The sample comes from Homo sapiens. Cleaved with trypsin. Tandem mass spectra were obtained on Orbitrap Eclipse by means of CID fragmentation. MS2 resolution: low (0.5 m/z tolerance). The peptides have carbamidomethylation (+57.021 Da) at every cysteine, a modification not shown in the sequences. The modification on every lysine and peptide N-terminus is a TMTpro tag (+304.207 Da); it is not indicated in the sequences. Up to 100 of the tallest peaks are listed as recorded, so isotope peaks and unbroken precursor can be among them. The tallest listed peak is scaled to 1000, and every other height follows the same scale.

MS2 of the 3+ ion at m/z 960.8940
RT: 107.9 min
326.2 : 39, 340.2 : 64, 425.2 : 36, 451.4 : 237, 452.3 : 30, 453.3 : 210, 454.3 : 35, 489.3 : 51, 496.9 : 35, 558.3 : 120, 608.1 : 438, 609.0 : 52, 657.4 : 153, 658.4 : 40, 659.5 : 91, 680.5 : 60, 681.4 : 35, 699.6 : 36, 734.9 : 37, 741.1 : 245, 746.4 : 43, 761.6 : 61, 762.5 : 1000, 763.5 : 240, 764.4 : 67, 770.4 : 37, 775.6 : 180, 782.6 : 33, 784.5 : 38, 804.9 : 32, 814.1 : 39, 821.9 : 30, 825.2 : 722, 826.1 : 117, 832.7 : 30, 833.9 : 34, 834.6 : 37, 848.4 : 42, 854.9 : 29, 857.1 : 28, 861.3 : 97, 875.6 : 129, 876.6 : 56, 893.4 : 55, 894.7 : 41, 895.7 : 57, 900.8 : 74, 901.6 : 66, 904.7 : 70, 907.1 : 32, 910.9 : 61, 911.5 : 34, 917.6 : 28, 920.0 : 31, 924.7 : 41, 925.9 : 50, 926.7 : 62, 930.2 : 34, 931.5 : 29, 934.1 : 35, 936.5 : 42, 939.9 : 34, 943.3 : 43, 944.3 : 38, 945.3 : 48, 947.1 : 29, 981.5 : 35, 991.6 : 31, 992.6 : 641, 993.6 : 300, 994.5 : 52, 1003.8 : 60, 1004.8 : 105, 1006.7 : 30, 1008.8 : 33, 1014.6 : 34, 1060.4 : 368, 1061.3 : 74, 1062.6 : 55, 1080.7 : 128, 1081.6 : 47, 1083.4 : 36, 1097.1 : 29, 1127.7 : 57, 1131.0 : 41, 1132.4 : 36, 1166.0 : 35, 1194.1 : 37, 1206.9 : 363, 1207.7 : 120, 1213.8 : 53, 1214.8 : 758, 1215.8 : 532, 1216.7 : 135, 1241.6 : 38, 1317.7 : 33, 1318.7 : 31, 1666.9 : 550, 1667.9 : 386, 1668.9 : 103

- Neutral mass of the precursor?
  The m/z less the proton mass (1.00728), all multiplied by 3, is 2879.660 Da.

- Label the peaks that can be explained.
  m/z 451.4: y1
m/z 452.3: y1 M+1
m/z 608.1: y8^2
m/z 657.4: y9^2
m/z 659.5: b9^2
m/z 741.1: b10^2
m/z 746.4: b4
m/z 762.5: y4
m/z 763.5: y4 M+1
m/z 775.6: b11-18^2
m/z 782.6: y11^2
m/z 784.5: b11^2
m/z 825.2: b12-18^2
m/z 875.6: y5
m/z 992.6: b6
m/z 993.6: b6 M+1
m/z 1004.8: y6
m/z 1060.4: b16^2
m/z 1206.9: b19-18^2
m/z 1214.8: y8
m/z 1317.7: b9
m/z 1318.7: b9 M+1
m/z 1666.9: b12
m/z 1667.9: b12 M+1

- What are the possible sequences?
  QLAEFVPLDYSVPIEIPTIK
Confidence: 0.99

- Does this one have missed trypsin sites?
  No, none.

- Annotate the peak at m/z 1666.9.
  The peak at m/z 1666.9 is the ion b12, which here means the first 12 residues (QLAEFVPLDYSV), charge 1+.